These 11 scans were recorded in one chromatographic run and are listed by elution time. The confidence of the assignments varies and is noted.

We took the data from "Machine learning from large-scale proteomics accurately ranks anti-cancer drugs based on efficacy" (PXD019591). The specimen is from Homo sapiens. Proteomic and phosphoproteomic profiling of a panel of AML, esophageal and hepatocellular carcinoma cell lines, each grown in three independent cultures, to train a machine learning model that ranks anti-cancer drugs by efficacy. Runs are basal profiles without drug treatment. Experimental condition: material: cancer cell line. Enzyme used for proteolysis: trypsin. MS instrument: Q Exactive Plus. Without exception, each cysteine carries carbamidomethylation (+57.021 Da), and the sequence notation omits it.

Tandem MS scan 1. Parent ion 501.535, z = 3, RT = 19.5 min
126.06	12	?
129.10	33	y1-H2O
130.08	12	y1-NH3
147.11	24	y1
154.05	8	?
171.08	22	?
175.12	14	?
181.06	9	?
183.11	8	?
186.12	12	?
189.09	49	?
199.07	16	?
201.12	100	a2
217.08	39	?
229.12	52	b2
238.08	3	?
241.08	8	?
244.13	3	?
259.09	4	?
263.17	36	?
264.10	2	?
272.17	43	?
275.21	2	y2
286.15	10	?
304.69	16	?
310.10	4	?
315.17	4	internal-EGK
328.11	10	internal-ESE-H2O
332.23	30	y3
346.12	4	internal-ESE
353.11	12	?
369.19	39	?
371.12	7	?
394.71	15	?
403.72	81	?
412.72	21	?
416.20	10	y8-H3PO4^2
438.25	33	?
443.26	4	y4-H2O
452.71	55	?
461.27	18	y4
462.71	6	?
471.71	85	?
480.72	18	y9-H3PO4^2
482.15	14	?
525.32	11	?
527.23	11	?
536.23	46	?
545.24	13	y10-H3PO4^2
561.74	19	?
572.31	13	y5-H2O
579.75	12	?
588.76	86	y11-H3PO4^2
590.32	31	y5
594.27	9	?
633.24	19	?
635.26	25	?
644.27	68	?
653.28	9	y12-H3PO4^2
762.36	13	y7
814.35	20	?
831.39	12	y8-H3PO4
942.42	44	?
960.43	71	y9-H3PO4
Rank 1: VESEES(+79.97)GDEEGKK, confident, 99%
Species: Homo sapiens

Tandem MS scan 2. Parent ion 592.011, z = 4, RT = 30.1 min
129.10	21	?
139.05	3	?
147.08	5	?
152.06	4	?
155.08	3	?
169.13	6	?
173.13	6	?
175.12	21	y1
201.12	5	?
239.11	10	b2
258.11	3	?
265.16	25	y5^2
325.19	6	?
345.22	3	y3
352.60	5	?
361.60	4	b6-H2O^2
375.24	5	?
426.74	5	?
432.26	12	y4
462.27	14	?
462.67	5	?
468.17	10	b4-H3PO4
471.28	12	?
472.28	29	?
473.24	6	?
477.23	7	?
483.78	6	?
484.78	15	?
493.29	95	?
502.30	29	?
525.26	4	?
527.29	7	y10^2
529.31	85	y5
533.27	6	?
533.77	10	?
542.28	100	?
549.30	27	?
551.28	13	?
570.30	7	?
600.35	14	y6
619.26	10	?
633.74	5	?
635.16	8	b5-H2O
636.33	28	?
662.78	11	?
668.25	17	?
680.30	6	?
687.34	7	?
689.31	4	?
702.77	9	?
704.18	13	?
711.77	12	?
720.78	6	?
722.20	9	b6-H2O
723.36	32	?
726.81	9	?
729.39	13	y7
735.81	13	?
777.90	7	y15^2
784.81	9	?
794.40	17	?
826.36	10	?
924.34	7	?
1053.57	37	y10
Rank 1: HTS(+79.97)CSSAGNDSKPVQEAPSVAR, leaning, 70% or HTSCS(+79.97)SAGNDSKPVQEAPSVAR, doubtful, 10%

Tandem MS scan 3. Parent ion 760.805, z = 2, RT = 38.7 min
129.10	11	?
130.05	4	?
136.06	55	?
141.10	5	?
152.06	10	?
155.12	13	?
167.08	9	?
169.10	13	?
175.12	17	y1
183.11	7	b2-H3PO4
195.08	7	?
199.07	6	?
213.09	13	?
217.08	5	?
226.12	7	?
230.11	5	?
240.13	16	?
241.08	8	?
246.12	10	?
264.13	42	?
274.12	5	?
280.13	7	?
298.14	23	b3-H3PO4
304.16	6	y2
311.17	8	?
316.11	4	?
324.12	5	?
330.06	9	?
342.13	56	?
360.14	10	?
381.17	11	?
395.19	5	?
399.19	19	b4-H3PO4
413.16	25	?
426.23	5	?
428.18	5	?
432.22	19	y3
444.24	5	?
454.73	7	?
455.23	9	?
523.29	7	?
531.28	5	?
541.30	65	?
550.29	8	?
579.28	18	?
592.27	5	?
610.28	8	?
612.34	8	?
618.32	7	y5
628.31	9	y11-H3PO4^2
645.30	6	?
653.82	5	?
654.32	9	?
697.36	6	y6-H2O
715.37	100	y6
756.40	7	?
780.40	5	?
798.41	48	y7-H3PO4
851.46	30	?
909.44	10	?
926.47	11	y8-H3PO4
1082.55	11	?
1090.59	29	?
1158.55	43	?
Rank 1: S(+79.97)IDTQT(+79.97)PSVQER, confident, 98%
Species: Homo sapiens

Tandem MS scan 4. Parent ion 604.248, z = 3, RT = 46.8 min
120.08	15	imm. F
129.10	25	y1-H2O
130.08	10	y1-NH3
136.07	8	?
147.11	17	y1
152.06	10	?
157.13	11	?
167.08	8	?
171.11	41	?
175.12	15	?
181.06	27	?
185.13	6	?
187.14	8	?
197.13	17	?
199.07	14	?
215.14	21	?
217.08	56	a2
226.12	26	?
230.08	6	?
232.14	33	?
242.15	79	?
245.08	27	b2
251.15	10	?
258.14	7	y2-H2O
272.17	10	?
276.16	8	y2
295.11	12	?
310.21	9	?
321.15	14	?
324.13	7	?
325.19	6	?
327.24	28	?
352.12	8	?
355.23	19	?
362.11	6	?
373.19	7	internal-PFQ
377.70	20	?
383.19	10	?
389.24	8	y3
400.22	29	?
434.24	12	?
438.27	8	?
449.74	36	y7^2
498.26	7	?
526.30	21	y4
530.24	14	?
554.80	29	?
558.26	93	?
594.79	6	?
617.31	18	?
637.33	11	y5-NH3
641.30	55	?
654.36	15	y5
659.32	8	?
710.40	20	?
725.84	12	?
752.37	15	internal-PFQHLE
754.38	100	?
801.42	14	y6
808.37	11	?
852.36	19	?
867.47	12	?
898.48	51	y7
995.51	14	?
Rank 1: DEES(+79.97)GGGSNPFQHLEK, leaning, 75% or DEESGGGS(+79.97)NPFQHLEK, doubtful, 25%
Species: Homo sapiens

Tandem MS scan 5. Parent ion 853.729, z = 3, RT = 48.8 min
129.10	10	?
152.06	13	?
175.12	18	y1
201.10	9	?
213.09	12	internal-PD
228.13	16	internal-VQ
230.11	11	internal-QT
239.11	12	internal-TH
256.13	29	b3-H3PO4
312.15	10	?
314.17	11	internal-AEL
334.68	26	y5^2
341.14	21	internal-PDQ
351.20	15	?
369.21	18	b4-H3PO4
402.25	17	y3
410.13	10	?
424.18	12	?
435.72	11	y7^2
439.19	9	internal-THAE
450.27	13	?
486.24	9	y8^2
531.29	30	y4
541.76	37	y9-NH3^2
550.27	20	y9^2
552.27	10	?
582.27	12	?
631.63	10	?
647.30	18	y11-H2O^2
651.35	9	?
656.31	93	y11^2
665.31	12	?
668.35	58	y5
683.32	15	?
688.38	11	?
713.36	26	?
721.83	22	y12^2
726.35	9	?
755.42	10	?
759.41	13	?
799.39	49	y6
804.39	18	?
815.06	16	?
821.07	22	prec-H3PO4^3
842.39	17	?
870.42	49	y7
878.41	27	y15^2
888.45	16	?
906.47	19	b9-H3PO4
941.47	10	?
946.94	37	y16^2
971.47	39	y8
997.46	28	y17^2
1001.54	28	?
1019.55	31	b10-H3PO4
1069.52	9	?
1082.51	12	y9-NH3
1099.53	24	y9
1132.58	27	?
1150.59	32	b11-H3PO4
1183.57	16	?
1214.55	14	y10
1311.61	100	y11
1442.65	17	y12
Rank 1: SS(+79.97)VLVTHAELMPDQTAMHEVQR, leaning, 75% or S(+79.97)SVLVTHAELMPDQTAMHEVQR, doubtful, 20%
Species: Homo sapiens

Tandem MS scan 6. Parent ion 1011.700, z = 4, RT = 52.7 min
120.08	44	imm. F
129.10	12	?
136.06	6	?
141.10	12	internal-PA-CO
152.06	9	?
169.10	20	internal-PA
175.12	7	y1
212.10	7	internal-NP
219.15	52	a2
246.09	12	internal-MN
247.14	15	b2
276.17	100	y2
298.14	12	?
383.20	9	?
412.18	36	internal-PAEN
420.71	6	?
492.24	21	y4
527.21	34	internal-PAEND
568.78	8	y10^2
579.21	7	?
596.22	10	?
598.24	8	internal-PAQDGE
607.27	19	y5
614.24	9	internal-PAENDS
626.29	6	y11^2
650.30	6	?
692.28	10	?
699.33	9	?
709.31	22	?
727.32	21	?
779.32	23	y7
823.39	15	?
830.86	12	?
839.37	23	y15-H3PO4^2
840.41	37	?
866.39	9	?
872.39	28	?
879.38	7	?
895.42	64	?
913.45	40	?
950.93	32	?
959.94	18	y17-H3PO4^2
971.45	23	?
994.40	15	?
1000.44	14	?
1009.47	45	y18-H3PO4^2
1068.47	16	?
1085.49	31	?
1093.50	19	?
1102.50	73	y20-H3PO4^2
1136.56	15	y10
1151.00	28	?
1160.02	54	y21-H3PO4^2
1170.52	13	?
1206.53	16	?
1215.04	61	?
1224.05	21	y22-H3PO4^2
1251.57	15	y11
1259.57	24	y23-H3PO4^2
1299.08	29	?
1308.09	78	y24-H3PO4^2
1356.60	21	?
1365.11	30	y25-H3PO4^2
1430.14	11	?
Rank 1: FVPAENDSILMNPAQDGEVQLS(+79.97)QNDDKTKGDDTDTR, fairly confident, 90%
Species: Homo sapiens

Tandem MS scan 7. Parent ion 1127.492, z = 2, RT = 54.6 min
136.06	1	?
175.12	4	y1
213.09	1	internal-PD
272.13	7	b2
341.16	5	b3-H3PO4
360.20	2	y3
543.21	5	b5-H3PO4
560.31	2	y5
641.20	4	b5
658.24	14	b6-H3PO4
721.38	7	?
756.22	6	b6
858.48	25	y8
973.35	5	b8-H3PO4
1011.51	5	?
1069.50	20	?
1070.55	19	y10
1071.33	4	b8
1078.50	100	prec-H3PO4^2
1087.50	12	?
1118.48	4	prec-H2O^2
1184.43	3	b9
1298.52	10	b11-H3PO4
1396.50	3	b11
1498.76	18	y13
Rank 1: RDS(+79.97)SDDWEIPDGQITVGQR, fairly confident, 90% or RDSS(+79.97)DDWEIPDGQITVGQR, doubtful, 10%
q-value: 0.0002 | Species: Homo sapiens

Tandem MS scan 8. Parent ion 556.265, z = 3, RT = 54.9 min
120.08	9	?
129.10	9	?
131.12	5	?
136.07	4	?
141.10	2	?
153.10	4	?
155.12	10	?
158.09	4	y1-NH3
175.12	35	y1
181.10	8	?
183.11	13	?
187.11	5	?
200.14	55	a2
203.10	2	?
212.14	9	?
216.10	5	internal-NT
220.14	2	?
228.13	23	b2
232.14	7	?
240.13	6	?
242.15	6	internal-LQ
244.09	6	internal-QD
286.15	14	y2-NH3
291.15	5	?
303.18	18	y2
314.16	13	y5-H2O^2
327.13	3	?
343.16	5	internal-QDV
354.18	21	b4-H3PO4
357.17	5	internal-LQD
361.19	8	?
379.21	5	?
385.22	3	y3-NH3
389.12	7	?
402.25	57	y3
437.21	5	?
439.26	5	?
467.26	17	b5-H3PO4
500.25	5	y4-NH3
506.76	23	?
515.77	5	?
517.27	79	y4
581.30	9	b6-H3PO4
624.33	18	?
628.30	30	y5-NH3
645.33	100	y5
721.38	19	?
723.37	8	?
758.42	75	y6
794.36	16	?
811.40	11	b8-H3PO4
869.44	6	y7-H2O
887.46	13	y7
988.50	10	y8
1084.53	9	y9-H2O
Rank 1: NLGS(+79.97)INTELQDVQR, confident, 99%
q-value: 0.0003 | Species: Homo sapiens

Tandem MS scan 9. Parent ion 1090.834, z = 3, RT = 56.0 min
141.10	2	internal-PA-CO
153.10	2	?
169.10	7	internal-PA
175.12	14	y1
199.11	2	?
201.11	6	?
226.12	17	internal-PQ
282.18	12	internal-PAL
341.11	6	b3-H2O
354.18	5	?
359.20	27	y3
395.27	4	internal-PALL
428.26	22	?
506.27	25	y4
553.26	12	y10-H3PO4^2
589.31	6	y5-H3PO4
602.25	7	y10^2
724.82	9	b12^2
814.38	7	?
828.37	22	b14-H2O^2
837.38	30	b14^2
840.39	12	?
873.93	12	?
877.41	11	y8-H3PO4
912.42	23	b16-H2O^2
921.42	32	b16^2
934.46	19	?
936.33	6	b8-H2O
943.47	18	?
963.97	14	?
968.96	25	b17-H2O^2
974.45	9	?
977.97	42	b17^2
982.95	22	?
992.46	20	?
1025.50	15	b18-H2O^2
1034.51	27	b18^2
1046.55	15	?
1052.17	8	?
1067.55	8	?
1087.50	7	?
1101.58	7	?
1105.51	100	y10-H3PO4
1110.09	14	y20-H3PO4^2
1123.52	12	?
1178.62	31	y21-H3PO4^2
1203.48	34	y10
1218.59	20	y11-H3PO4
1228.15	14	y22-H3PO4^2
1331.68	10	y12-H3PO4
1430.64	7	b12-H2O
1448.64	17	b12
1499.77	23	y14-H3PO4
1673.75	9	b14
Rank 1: ENDEDDVHQRPLPQPALLPMSSNT(+79.97)FPSR, leaning, 65% or ENDEDDVHQRPLPQPALLPMS(+79.97)SNTFPSR, doubtful, 15% or ENDEDDVHQRPLPQPALLPMSS(+79.97)NTFPSR, doubtful, 10%
Species: Homo sapiens

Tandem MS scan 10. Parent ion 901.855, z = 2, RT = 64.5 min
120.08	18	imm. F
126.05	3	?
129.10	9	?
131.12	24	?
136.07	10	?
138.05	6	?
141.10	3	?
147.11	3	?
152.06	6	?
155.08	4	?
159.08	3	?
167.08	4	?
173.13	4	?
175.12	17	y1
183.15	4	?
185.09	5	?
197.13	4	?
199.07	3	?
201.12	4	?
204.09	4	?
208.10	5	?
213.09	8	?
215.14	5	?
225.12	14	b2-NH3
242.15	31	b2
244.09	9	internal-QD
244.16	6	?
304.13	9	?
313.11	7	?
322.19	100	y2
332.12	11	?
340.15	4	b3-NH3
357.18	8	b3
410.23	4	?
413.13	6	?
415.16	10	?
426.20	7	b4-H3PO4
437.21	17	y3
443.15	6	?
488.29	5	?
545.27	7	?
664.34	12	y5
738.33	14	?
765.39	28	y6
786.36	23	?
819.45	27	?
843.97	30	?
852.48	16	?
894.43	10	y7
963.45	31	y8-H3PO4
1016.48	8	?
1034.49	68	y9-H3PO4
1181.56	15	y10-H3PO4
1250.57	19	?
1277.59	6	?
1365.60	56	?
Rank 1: LQDS(+79.97)FAS(+79.97)ETNLDFR, confident, 99%
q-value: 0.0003 | Species: Homo sapiens

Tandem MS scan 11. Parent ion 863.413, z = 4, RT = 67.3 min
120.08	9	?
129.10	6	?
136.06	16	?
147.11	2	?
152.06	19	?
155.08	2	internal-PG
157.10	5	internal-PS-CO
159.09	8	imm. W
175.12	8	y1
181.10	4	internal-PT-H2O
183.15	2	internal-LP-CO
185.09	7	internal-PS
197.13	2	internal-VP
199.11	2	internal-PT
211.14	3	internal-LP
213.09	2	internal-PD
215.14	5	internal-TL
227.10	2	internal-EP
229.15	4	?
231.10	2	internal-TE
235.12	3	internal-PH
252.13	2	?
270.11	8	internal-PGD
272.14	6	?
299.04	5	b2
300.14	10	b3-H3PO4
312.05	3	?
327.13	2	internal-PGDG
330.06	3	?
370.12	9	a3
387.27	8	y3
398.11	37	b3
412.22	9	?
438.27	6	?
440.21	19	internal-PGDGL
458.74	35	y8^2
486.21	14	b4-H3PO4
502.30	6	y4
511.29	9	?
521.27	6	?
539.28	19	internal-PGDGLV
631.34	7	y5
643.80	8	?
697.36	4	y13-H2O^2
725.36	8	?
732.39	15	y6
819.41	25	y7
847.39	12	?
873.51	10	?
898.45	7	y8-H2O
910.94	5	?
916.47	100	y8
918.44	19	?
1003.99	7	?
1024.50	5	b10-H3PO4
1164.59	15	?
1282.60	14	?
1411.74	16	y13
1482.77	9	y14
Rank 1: S(+79.97)MVWPGDGLVPDTAEPHVAPSPTLPSTEDVIR, fairly confident, 90%
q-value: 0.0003 | Species: Homo sapiens